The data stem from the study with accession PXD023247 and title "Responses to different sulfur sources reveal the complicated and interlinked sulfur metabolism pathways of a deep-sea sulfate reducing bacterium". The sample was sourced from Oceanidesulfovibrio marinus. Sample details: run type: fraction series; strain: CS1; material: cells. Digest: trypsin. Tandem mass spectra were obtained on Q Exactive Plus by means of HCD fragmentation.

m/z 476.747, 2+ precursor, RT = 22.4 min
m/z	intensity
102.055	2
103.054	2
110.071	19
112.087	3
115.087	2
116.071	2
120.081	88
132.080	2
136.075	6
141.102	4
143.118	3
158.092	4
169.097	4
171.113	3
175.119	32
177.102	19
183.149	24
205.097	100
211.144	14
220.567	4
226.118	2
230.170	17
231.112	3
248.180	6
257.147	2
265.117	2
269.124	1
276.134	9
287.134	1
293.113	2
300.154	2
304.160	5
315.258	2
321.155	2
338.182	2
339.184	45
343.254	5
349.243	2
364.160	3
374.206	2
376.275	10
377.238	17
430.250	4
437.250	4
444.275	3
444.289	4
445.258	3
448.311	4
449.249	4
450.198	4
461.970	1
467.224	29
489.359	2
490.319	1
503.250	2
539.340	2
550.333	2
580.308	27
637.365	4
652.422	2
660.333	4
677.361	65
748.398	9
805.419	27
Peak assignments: {"102.06": "imm. E", "112.09": "imm. R-NH3", "120.08": "imm. F", "136.08": "imm. Y", "141.10": "int. AP-CO", "158.09": "y1-NH3", "169.10": "int. AP", "175.12": "y1", "177.10": "a2", "183.15": "int. PL-CO", "205.10": "b2", "211.14": "int. PL", "226.12": "int. GAP", "265.12": "int. YE-CO", "276.13": "b3", "287.13": "y2-NH3", "293.11": "int. YE", "304.16": "y2", "339.18": "y5²⁺", "374.21": "int. PLY", "450.20": "y3-NH3", "467.22": "y3", "503.25": "int. PLYE", "580.31": "y4", "660.33": "y5-NH3", "677.36": "y5", "748.40": "y6", "805.42": "y7"}
Top candidate: FGAPLYER, 99%
Modified residues: none
Intensity explained: 78%
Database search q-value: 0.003
Order not fixed by the main ion series: none